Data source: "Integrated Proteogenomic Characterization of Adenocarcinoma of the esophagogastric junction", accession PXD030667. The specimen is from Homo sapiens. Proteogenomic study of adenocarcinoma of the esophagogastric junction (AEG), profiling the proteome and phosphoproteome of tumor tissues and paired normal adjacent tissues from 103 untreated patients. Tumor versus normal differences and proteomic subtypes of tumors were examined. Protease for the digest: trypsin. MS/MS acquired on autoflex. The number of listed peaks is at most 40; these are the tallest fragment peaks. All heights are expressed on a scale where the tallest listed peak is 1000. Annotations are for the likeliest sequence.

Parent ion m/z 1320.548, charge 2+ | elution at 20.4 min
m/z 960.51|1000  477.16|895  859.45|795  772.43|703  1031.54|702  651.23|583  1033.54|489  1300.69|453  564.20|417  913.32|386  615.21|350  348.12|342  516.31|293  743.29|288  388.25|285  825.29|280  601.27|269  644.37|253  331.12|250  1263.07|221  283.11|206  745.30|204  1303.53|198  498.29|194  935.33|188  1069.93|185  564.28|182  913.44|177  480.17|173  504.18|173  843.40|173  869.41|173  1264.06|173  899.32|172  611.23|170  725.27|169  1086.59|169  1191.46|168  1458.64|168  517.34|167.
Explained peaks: 348.12 -> b3 | 388.25 -> y3 | 477.16 -> b4 | 516.31 -> y4 | 564.20 -> b5 | 644.37 -> y5 | 651.23 -> b6 | 772.43 -> y6 | 825.29 -> b8 | 859.45 -> y7 | 960.51 -> y8 | 1031.54 -> y9 | 1300.69 -> y12
Likeliest peptide: M(ox)AEESSSSSSSSS(ph)PTAATSQQQQLK (prob. 0.50); M(ox)AEESSSSSSS(ph)SSPTAATSQQQQLK (prob. 0.10); M(ox)AEESSSSSSSS(ph)SPTAATSQQQQLK (prob. 0.10); M(ox)AEESSSSSS(ph)SSSPTAATSQQQQLK (prob. 0.10)
The fragments leave the site open.
Protein: Cullin-4B (CUL4B, Q13620)